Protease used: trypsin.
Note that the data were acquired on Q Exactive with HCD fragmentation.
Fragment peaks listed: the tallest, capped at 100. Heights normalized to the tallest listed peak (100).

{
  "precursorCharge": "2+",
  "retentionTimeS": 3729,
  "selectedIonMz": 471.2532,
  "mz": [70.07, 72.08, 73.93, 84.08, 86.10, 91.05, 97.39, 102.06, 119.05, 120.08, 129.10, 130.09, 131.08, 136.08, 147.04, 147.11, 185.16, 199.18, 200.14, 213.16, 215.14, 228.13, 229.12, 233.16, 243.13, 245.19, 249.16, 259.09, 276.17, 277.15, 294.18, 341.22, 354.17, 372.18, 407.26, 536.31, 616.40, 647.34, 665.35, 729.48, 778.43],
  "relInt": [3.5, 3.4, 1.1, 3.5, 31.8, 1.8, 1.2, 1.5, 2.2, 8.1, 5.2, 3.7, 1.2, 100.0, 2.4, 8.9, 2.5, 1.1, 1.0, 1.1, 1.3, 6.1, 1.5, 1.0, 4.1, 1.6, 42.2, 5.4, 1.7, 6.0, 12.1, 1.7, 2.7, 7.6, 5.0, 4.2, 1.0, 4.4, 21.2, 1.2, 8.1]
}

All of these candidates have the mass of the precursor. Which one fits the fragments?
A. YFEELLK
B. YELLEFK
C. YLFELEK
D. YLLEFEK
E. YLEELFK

YLEELFK (E). b and y ions that find a matching peak: 2 for A, 4 for B, 4 for C, 4 for D and 7 for E.

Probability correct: 0.99
Peak labels: 84.08 (immonium K-NH3), 86.10 (immonium L/I), 102.06 (immonium E), 120.08 (immonium F), 129.10 (y1-H2O), 130.09 (y1-NH3), 136.08 (immonium Y), 147.11 (y1), 215.14 (LE-CO internal), 243.13 (LE internal), 249.16 (a2), 259.09 (EE internal), 276.17 (y2-H2O), 277.15 (b2), 294.18 (y2), 354.17 (LEE-H2O internal), 372.18 (LEE internal), 407.26 (y3), 536.31 (y4), 647.34 (y5-H2O), 665.35 (y5), 778.43 (y6)